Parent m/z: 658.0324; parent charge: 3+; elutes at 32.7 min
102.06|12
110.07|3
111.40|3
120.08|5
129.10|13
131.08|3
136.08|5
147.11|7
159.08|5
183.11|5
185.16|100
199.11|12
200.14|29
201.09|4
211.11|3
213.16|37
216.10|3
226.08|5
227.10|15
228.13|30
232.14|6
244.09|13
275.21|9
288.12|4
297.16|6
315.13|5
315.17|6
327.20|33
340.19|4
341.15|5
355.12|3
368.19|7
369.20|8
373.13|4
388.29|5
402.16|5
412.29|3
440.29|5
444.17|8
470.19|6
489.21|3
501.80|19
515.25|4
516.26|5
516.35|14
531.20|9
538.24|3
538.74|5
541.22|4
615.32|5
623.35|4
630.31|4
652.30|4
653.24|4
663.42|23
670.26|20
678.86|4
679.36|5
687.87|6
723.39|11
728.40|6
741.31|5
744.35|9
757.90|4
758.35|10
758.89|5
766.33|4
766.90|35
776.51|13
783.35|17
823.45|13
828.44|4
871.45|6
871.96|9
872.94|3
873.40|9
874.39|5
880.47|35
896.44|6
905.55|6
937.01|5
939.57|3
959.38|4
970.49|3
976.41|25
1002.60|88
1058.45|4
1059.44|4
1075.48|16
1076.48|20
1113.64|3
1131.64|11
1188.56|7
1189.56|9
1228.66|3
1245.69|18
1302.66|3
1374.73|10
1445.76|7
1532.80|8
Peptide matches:
  VINLSAENEPEIFGAIKK	99%
Modified residues: none; Theoretical neutral mass: 1971.0677 Da; Share of listed intensity explained: 73%; Bonds covered: 16 of 17; Protein match: Phosphoenolpyruvate carboxykinase (ATP) (pckA, F0RDJ9); Protein's organism: Cellulophaga lytica; Observed mass: 1971.075 Da; Order taken from the database: G14-A15
Annotation:
- y1, 147.11
- y2, 275.21
- y3, 388.29
- y5, 516.35
- y6, 663.42
- y7, 776.51
- y8, 905.55
- y9, 1002.60
- y9 2+, 501.80
- y10, 1131.64
- y11, 1245.69
- y11 2+, 623.35
- y12, 1374.73
- y12 2+, 687.87
- y13, 1445.76
- y13 2+, 723.39
- y14, 1532.80
- y14 2+, 766.90
- y15 2+, 823.45
- y16 2+, 880.47
- y17 2+, 937.01
- b2, 213.16
- b3, 327.20
- b4, 440.29
- b9, 970.49
- y1-H2O, 129.10
- y10-H2O, 1113.64
- y11-NH3, 1228.66
- y12-H2O 2+, 678.86
- y12-NH3 2+, 679.36
- y14-H2O 2+, 757.90
- y16-NH3 2+, 871.96
- a2, 185.16
- a4, 412.29
- int(SA-CO), 131.08
- int(SA), 159.08
- int(EP-CO), 199.11
- int(IN-CO), 200.14
- int(AE), 201.09
- int(EN-CO), 216.10
- int(EN-H2O), 226.08
- int(EP), 227.10
- int(IN), 228.13
- int(EN), 244.09
- int(SAE), 288.12
- int(NLS-H2O), 297.16
- int(AEN), 315.13
- int(NLS), 315.17
- int(PEI), 340.19
- int(NEP), 341.15
- int(ENE-H2O), 355.12
- int(ENE), 373.13
- int(SAEN), 402.16
- int(AENE), 444.17
- int(ENEP), 470.19
- int(PEIFGA), 615.32
- immonium E, 102.06
- immonium F, 120.08

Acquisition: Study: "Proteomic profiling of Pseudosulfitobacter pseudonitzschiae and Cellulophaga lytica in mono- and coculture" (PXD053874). Species in the dataset: Cellulophaga lytica and Pseudosulfitobacter pseudonitzschiae. Conditions of this sample: material: cells from agar colonies; medium: RMAR agar (1.2% agar). The digestion used trypsin. Mass spectrometer: Orbitrap Exploris 480. Fragmentation method: HCD.